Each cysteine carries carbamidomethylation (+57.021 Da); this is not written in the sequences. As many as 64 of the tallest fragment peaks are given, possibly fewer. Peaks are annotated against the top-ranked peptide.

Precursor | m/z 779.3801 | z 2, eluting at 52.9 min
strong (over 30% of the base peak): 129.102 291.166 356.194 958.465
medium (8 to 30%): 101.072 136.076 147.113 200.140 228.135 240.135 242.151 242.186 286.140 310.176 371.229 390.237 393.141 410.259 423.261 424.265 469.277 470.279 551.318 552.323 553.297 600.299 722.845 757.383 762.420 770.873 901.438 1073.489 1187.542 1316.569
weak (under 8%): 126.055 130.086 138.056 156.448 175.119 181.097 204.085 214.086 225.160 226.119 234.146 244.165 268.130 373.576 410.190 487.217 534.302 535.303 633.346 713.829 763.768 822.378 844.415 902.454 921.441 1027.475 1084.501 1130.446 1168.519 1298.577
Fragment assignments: y1 +K = 147.113, y2 +S = 234.146, y3 +G = 291.166, y4 +V = 390.237, y5 +Y = 553.297, y7 +GF = 757.383, y8 +S = 844.415, y9 +G = 901.438, y10 +G = 958.465, y11 +N(+0.98) = 1073.489, y12 +N = 1187.542, y13 +E = 1316.569, y14²⁺ +K = 722.845, b2 +LK = 242.186, b3 +E = 371.229, b5 +NN(+0.98) = 600.299, b11 = 1168.519, y1-H2O = 129.102, y1-NH3 = 130.086, y13-H2O = 1298.577, y14-H2O²⁺ = 713.829, b2-NH3 = 225.160, parent-NH3²⁺ = 770.873, int KENN(+0.98) = 487.217, immonium Y = 136.076
Likeliest peptide: LKENN(+0.98)GGSGFYVGSK
How sure: very strong, 99%
Not ruled out: n/a
PTMs: deamidation on N5
Monoisotopic mass: 1556.7471 Da
Intensity explained: 54%
Cleavages seen: 13 of 14
Measured neutral mass: 1556.746 Da
Order taken from the database: G9-F10

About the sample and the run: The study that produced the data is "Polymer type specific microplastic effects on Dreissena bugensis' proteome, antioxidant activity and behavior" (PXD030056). Species sampled: Dreissena rostriformis bugensis. Recorded for this sample: material: digestive gland. Protein digestion was performed with trypsin. Instrument | Q Exactive HF-X.